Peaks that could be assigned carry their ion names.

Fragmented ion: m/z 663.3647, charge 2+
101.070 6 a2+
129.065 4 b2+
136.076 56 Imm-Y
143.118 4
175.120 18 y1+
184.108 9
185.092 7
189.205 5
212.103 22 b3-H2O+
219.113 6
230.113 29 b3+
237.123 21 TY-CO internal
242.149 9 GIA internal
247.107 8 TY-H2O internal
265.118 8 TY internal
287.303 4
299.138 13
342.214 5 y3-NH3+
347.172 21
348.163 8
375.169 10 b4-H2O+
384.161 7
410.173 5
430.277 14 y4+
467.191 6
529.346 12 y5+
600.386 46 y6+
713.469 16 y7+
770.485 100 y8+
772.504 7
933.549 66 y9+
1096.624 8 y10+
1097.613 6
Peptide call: GATYYGIAVALAR
How sure: very strong
Precursor error: +0.7 ppm
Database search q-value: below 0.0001

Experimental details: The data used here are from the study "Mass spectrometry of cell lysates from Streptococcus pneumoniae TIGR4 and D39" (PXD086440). Species in the dataset: Streptococcus pneumoniae TIGR4 and Streptococcus pneumoniae D39. The sample: strain: D39; genotype: wild type; material: cell lysate; extract: size-exclusion fractions 4-5, >10 kDa, SDS-PAGE band. Protein cleavage by trypsin. Source instrument: Q Exactive HF.